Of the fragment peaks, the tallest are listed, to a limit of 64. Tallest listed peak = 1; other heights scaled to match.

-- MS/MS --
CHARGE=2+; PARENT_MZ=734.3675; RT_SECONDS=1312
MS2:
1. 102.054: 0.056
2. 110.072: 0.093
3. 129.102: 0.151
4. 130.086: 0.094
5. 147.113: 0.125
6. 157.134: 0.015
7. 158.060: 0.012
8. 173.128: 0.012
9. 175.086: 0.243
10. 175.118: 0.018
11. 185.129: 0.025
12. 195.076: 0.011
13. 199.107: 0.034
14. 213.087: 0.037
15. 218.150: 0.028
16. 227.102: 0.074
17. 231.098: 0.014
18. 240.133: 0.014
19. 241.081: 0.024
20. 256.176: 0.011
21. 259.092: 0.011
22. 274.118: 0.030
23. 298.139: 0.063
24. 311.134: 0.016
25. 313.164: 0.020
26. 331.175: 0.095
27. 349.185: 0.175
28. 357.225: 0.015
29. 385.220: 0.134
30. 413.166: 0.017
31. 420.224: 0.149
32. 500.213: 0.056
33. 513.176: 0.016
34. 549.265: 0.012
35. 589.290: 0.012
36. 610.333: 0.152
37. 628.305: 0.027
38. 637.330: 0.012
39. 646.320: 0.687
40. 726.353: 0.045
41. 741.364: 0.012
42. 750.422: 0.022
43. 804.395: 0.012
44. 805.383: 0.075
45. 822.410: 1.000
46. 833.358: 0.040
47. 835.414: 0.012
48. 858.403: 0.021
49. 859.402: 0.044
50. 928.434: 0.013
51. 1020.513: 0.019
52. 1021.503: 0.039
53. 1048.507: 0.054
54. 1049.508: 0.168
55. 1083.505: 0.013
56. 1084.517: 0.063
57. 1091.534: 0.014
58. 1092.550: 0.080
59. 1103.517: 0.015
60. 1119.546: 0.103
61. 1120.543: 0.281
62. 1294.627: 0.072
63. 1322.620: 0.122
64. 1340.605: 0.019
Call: RVEPQPDPEAW[Oxidation]K
Confidence: high, 90%
Monoisotopic mass: 1466.7154 Da
Bonds covered: 8 of 11
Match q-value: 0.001
Residues whose order the peaks leave open: R1-V2, P4-Q5, P6-D7
Explained peaks: 822.41 = b7, 646.32 = y5, 349.19 = y2, 610.33 = b5, 129.10 = y1-H2O, 420.22 = y3, 385.22 = b3, 147.11 = y1, 1119.55 = b10, 331.18 = y2-H2O, 130.09 = y1-NH3, 805.38 = b7-NH3, 227.10 = internal EP, 298.14 = internal PEA, 500.21 = internal PEAW[Oxidation], 102.05 = imm(E), 1048.51 = b9, 213.09 = internal PD, 199.11 = internal EP-CO, 274.12 = internal AW[Oxidation], 628.31 = y5-H2O, 858.40 = y7, 1020.51 = a9, 413.17 = internal DPEA, 357.23 = a3, 1083.51 = y9, 804.40 = b7-H2O, 549.27 = y4, 256.18 = b2

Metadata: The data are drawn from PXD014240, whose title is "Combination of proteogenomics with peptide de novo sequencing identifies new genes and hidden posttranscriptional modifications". Species of origin: Sordaria macrospora. Experimental condition: strain: R19027 (wild type); genotype: wild type; genome: PRJNA391581; material: mycelium; time: 7 days; medium: BMM liquid medium; method: trypsin digestion, pH 8. The proteins underwent trypsin digestion.